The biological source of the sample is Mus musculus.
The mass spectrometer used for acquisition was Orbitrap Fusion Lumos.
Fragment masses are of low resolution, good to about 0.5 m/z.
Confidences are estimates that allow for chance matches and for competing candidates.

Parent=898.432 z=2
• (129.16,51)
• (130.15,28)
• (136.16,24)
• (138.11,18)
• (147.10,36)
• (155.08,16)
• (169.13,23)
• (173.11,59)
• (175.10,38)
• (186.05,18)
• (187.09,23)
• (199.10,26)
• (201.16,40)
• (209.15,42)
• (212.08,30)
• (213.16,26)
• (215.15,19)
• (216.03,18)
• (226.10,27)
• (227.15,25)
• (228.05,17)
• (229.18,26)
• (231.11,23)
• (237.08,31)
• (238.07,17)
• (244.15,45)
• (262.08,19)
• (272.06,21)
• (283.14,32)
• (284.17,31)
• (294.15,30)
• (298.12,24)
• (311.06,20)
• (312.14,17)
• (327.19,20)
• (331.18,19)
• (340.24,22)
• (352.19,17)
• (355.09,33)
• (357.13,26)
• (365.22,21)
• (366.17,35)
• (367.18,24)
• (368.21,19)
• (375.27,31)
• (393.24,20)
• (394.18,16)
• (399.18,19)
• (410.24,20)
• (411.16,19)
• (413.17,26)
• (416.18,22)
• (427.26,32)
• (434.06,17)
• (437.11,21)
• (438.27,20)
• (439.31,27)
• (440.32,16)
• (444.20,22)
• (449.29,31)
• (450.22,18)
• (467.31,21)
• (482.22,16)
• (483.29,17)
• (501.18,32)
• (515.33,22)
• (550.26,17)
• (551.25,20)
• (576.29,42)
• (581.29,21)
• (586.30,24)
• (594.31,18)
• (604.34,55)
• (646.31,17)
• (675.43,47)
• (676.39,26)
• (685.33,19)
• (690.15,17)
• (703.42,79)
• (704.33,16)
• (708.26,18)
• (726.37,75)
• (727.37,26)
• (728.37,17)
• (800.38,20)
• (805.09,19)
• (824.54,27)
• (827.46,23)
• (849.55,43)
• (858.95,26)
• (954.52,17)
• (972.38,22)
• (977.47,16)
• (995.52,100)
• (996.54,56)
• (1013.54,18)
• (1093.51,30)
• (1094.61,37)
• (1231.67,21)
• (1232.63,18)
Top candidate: GPGVGVHVPATPQGS[+79.9663]PMK (strong, 95%); alternatively GPGVGVHVPATPQGS[+79.9663]MPK (very weak, 5%)
These differ by one swap of neighbours.
PTMs: phosphorylation on S15 | Molecular formula: C75H123N22O25PS | Bond coverage: 10 of 17 | Taxon: Mus musculus | Observed mass: 1794.849 Da | Order taken from the database: G1-P2, A10-S15, P16-M17
Matched peaks, taking the likeliest candidate:
995.52  y10-H3PO4
703.42  b8
726.37  y7-H3PO4
604.34  b7
129.16  y1-H2O
675.43  a8
849.55  prec-H3PO4 2+
1094.61  y11-H3PO4
147.10  y1
501.18  y5-H3PO4
375.27  y3
449.29  b6-H2O
1093.51  y10
212.08  b3
439.31  a6
586.30  b7-H2O
827.46  y8-H3PO4
444.20  y4-H3PO4
340.24  a5
1231.67  y12-H3PO4
581.29  y5-H2O
467.31  b6
311.06  b4
800.38  b9
685.33  b8-H2O
368.21  b5
1232.63  y12-H3PO4 isotope
954.52  b11-H2O
704.33  b8 isotope
155.08  b2